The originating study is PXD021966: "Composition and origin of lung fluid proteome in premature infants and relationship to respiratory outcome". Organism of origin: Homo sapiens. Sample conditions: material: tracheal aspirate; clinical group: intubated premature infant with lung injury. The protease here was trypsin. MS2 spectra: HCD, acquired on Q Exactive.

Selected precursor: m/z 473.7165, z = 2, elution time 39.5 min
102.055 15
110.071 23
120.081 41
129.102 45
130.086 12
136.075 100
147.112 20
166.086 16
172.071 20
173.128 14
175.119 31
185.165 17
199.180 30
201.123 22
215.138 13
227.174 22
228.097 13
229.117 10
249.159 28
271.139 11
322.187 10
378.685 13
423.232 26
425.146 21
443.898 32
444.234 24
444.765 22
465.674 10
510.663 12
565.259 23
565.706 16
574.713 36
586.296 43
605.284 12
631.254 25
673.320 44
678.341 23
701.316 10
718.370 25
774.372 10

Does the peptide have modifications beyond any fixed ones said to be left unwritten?
No, nothing to report.

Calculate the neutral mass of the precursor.
The neutral mass is 945.418 Da, from (m/z − 1.00728) × 2.

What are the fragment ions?
175.12 [y1+ +R], 322.19 [y2+ +F], 423.23 [y3+ +T], 586.30 [y4+ +Y], 673.32 [y5+ +S], 774.37 [y6+ +T], 378.69 [y6-H2O++], 120.08 [Imm-F], 136.08 [Imm-Y]

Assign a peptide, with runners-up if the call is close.
DGTSYTFR
Confidence: 0.99

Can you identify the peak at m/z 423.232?
Peak m/z 423.232 -> y3+: the last 3 residues (TFR), charge 1+.

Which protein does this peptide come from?
Mucin-5B (MUC5B, Q9HC84), residues 5087 to 5094.

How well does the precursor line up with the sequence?
A theoretical m/z of 473.7169 puts the error at -0.8 ppm.